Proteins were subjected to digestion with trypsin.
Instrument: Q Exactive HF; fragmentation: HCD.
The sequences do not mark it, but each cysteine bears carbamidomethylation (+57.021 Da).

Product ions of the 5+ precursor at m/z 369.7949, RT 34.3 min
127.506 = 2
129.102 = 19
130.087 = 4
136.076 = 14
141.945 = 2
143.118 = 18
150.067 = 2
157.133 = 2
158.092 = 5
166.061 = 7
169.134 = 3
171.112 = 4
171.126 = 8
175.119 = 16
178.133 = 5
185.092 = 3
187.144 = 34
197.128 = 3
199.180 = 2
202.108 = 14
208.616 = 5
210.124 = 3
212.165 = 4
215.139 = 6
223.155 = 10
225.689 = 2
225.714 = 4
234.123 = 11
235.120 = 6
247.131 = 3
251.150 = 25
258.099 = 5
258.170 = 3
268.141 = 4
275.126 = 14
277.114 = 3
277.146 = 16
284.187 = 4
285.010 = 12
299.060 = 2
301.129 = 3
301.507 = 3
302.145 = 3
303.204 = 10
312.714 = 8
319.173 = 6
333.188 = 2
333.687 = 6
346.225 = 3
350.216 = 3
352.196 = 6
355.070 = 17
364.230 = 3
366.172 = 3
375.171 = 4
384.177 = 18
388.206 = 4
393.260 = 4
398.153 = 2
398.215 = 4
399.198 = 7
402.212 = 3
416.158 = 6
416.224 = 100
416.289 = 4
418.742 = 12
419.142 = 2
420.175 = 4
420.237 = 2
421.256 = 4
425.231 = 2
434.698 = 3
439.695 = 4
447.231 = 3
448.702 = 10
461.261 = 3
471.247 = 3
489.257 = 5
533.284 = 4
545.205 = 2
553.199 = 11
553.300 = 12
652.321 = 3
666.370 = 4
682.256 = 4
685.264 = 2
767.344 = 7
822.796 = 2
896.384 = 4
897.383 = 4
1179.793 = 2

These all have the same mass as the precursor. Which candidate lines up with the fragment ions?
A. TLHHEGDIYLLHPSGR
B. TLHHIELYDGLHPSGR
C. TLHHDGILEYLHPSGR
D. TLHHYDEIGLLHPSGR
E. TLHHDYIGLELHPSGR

Final answer: D, TLHHYDEIGLLHPSGR.

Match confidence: very strong, 99%
Peaks accounted for: Y immonium at 136.076; int IG-CO at 143.118; y_1-NH3 at 158.092; int IG at 171.112; y_1 at 175.119; int PS at 185.092; a_2 at 187.144; b_2-H2O at 197.128; y_4++ at 208.616; b_2 at 215.139; int LH-CO at 223.155; int HP at 235.120; int HH-CO at 247.131; int LH at 251.150; y_5-H2O++ at 268.141; int HH at 275.126; y_5++ at 277.146; int HY at 301.129; y_3-NH3 at 302.145; y_3 at 319.173; y_6++ at 333.687; b_3 at 352.196; b_6-H2O++ at 375.171; b_6++ at 384.177; int LHH at 388.206; y_4-H2O at 398.215; y_4-NH3 at 399.198; int HYD at 416.158; y_4 at 416.224; y_8++ at 418.742; int GLLH at 421.256; b_7-H2O++ at 439.695; b_7++ at 448.702; a_4 at 461.261; b_4-H2O at 471.247; b_4 at 489.257; b_5 at 652.321; y_6 at 666.370; b_6 at 767.344; b_7 at 896.384; b_7 isotope at 897.383